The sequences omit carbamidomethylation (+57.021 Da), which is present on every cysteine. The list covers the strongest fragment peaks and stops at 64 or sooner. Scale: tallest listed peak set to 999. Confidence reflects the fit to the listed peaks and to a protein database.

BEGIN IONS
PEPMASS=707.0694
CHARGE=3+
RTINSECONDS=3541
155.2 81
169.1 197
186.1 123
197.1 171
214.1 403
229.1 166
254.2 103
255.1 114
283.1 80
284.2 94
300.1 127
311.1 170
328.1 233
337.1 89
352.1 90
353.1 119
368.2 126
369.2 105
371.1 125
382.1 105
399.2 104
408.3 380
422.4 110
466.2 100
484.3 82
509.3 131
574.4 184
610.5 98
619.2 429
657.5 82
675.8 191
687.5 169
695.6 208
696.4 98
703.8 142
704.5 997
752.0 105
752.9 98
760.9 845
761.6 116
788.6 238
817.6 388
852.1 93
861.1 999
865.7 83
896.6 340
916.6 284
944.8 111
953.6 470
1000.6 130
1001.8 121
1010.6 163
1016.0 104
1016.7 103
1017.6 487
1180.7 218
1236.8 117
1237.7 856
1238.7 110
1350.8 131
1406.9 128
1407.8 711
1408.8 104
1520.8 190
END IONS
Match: VNNASLIGLGYTQTLR(+10.01)PGVK(+8.01) (confidence 99%)
Chemical formula: C81[13C]12H157N21[15N]6O28; Share of listed intensity explained: 80%; Backbone bonds with an ion: 18 of 19; Protein's organism: Homo sapiens; Neutral mass: 2118.186 Da
Identified fragments: 155.2 [y1]; 186.1 [a2]; 197.1 [b2-NH3]; 214.1 [b2]; 254.2 [y2]; 300.1 [a3]; 311.1 [y3 or b3-NH3]; 328.1 [b3]; 382.1 [b4-NH3]; 399.2 [b4]; 408.3 [y4]; 509.3 [y9²⁺]; 574.4 [y5]; 610.5 [y11-H2O²⁺]; 619.2 [y11²⁺]; 657.5 [b13-H2O²⁺]; 675.8 [y12²⁺]; 687.5 [y6]; 695.6 [y13-H2O²⁺]; 704.5 [y13²⁺]; 752.0 [y14-H2O²⁺]; 760.9 [y14²⁺]; 788.6 [y7]; 817.6 [y15²⁺]; 852.1 [y16-H2O²⁺]; 861.1 [y16²⁺]; 896.6 [y17²⁺]; 916.6 [y8]; 953.6 [y18²⁺]; 1000.6 [y9-NH3]; 1010.6 [y19²⁺]; 1017.6 [y9]; 1180.7 [y10]; 1237.7 [y11]; 1238.7 [y11 isotope]; 1350.8 [y12]; 1407.8 [y13]; 1408.8 [y13 isotope]; 1520.8 [y14]

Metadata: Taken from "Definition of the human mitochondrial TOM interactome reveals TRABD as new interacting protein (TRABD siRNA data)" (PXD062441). The origin of the sample is Homo sapiens. Conditions of this sample: strain: HEK293 Flp-In T-REx; material: whole cell lysate; medium: SILAC DMEM high glucose with 10% dialyzed FBS; time: 72 h after siRNA transfection; silac mix: TRABD siRNA versus non-targeting siRNA. Digested with trypsin. Fragmentation was carried out by HCD, with Orbitrap Ascend as the instrument. Expect fragment mass errors of up to 0.5 m/z.